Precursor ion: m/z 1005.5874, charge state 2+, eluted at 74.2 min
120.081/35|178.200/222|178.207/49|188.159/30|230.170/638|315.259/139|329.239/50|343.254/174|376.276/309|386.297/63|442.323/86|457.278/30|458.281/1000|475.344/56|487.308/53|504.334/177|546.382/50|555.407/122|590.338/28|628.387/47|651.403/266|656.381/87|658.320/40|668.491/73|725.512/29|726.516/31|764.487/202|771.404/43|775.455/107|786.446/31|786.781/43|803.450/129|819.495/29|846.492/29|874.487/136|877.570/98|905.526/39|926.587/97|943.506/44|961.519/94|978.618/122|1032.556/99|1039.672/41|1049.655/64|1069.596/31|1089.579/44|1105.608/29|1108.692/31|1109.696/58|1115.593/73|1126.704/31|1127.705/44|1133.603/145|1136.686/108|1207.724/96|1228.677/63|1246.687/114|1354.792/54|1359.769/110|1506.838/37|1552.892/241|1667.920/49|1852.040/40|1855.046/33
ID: [TMT6plex]-LDPTFASATLLFQK[TMT6plex]
Match probability: 99%
Other possibilities: nothing close
Modifications: a TMT 6/10/11-plex tag on the N-terminus and a TMT 6/10/11-plex tag on K14 | Precursor mass error: -0.0 ppm | Matched intensity: 76% | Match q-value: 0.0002 | Taxon: Mus musculus | Observed mass: 2009.160 Da | Residues whose order the peaks leave open: P3-T4
Peak annotations:
120.081/35 <F immonium>|178.200/222 <n/a>|178.207/49 <n/a>|188.159/30 <n/a>|230.170/638 <whole tag>|315.259/139 <a1>|329.239/50 <n/a>|343.254/174 <b1>|376.276/309 <y1>|386.297/63 <n/a>|442.323/86 <n/a>|457.278/30 <n/a>|458.281/1000 <b2>|475.344/56 <n/a>|487.308/53 <y2-NH3>|504.334/177 <y2>|546.382/50 <n/a>|555.407/122 <n/a>|590.338/28 <n/a>|628.387/47 <a4>|651.403/266 <y3>|656.381/87 <b4>|658.320/40 <n/a>|668.491/73 <n/a>|725.512/29 <n/a>|726.516/31 <n/a>|764.487/202 <y4>|771.404/43 <n/a>|775.455/107 <a5>|786.446/31 <n/a>|786.781/43 <n/a>|803.450/129 <b5>|819.495/29 <n/a>|846.492/29 <a6>|874.487/136 <b6>|877.570/98 <y5>|905.526/39 <n/a>|926.587/97 <n/a>|943.506/44 <b7-H2O>|961.519/94 <b7>|978.618/122 <y6>|1032.556/99 <b8>|1039.672/41 <n/a>|1049.655/64 <y7>|1069.596/31 <n/a>|1089.579/44 <n/a>|1105.608/29 <a9>|1108.692/31 <n/a>|1109.696/58 <n/a>|1115.593/73 <b9-H2O>|1126.704/31 <n/a>|1127.705/44 <n/a>|1133.603/145 <b9>|1136.686/108 <y8>|1207.724/96 <y9>|1228.677/63 <b10-H2O>|1246.687/114 <b10>|1354.792/54 <y10>|1359.769/110 <b11>|1506.838/37 <b12>|1552.892/241 <y12>|1667.920/49 <y13>|1852.040/40 <n/a>|1855.046/33 <n/a>
Probably co-isolated: [TMT6plex]-VLILGSGGLSIGQAGEFDYSGSQAVK[TMT6plex], charge 3, m/z 1004.55; its peaks: 442.323 (b2), 475.344 (y2), 546.382 (y3), 555.407 (b3), 668.491 (b4), 725.512 (b5), 905.526 (y7), 926.587 (b8), 1039.672 (b9), 1126.704 (b10)

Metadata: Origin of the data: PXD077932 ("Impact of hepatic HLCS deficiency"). Source species: Mus musculus. Conditions of this sample: run type: fraction series; material: liver; genotype: Hlcs floxed; time: 24 h fasted; tmt mix: eGFP-injected control and iCre-injected Hlcs liver knockout; fraction: 12. Digest: trypsin. Instrument and fragmentation method: Orbitrap Fusion Lumos, HCD.